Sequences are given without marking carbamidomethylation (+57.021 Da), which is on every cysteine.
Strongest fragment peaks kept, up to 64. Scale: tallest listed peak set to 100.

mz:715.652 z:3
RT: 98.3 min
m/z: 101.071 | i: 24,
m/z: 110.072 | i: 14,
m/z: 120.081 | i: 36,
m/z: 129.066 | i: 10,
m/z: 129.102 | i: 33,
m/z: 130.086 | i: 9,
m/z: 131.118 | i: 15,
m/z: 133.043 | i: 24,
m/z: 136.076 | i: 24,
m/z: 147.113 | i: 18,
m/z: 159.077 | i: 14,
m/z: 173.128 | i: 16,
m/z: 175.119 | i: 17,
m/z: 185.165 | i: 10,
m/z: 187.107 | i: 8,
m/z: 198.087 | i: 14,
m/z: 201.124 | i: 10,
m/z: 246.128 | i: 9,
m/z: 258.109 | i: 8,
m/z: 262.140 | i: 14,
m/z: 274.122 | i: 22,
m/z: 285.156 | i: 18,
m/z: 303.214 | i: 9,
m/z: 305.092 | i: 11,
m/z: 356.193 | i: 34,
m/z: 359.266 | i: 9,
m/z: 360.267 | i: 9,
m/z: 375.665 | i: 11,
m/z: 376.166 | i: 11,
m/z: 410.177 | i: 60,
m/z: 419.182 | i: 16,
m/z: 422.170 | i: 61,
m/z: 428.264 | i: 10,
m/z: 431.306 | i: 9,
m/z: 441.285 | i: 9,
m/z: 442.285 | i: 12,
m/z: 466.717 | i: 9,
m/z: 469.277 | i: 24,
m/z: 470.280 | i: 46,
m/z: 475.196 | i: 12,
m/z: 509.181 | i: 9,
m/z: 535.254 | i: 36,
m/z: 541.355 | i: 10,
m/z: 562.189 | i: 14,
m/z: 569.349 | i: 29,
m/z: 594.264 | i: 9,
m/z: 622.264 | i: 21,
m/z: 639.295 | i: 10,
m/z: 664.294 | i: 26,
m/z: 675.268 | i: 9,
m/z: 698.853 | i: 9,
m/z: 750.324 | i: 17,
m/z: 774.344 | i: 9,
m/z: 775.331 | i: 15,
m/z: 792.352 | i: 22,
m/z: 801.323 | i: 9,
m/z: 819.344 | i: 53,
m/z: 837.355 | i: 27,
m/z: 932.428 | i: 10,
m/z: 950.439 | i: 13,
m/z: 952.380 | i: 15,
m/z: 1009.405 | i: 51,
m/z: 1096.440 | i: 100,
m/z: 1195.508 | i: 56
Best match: LCGSGFQSIVSGCQEICS(fo)K
Probability correct: 90%
Other candidates: none found
Molecular formula: C87H141N25O32S3; Cleavages seen: 15 of 18; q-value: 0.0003; Measured neutral mass: 2143.934 Da
Labelled peaks:
101.071	Imm-Q
120.081	Imm-F
129.102	y1-H2O
130.086	y1-NH3
133.043	Imm-C(cam)
147.113	y1
173.128	int. SI-CO
187.107	int. VS
201.124	int. SI
246.128	a2
258.109	int. QE
262.140	y2
274.122	b2
305.092	int. CGS
422.170	y3
475.196	b5
535.254	y4
622.264	b6
664.294	y5
750.324	b7
774.344	y6-H2O
775.331	y6-NH3
792.352	y6
819.344	b8-H2O
837.355	b8
932.428	b9-H2O
950.439	b9
952.380	y7
1009.405	y8
1096.440	y9
1195.508	y10

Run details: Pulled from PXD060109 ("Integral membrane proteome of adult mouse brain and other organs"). The biological source of the sample is Mus musculus. Sample conditions: genotype: wild type; material: heart; extract: integral membrane fraction (carbonate-extracted); time: adult. Digest: trypsin.